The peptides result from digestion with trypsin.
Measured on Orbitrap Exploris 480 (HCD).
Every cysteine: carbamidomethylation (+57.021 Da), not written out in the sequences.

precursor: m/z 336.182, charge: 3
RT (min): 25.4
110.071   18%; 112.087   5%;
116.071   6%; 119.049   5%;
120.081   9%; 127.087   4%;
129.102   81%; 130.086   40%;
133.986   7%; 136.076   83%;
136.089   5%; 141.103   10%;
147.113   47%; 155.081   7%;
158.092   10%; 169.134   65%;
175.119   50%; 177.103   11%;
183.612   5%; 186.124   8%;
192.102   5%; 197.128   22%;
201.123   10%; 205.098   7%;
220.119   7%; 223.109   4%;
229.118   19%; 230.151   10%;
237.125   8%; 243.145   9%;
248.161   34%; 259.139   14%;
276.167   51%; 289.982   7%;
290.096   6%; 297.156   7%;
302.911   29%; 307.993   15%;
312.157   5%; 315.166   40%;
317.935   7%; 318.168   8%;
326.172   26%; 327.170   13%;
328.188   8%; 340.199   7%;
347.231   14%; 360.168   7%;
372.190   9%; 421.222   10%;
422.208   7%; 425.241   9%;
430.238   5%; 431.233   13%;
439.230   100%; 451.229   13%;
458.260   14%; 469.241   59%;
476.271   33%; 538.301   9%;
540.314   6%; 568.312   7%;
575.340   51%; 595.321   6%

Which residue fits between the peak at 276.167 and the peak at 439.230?
The separation is 163.063, consistent with tyrosine (Y) at residue mass 163.063.

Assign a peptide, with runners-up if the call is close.
1) KGEPGVYTR | 99%

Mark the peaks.
175.12 -> y(1) | 276.17 -> y(2) | 439.23 -> y(3) | 220.12 -> y(3)++ | 538.30 -> y(4) | 595.32 -> y(5) | 186.12 -> b(2) | 315.17 -> b(3) | 469.24 -> b(5) | 568.31 -> b(6) | 158.09 -> y(1)-NH3 | 259.14 -> y(2)-NH3 | 421.22 -> y(3)-H2O | 422.21 -> y(3)-NH3 | 297.16 -> b(3)-H2O | 451.23 -> b(5)-H2O | 540.31 -> a(6) | 112.09 -> imm R-NH3 | 136.08 -> imm Y

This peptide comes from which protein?
Serine protease nudel (692672, A0A8R2C6P3), residues 850 to 858 (not unique: other genes encoding it, 1).